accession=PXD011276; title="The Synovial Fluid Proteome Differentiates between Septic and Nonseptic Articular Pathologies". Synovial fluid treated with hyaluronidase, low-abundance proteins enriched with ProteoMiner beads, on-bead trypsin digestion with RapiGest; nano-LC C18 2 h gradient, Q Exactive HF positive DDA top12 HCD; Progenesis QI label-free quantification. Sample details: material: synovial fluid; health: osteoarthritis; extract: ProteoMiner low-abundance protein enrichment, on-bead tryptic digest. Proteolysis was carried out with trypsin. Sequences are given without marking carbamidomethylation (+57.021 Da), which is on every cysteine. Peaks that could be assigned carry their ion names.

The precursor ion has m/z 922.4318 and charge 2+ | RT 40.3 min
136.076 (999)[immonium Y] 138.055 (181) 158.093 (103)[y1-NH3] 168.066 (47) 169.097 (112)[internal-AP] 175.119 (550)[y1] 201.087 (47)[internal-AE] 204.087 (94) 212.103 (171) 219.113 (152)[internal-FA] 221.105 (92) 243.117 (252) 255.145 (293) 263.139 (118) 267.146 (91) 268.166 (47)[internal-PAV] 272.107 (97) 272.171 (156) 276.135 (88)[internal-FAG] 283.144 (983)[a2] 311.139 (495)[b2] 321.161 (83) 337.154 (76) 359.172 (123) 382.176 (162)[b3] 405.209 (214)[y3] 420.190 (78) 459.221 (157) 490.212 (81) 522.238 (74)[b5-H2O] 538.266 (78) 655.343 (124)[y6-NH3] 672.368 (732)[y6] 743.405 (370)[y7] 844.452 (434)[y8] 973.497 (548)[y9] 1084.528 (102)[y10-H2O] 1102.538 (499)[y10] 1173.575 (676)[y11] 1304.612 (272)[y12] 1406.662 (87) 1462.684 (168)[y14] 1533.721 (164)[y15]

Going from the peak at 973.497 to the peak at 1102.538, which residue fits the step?
Here the gap is 129.041, a match for glutamate (E) with its residue mass of 129.043.

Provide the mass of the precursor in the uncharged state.
In daltons, 1842.849, from (m/z − 1.00728) × 2.

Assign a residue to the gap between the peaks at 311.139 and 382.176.
The spacing comes out at 71.037. That corresponds to alanine (A), residue mass 71.037.

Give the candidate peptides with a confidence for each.
YFAGTMAEETAPAVTER
P(correct): 0.99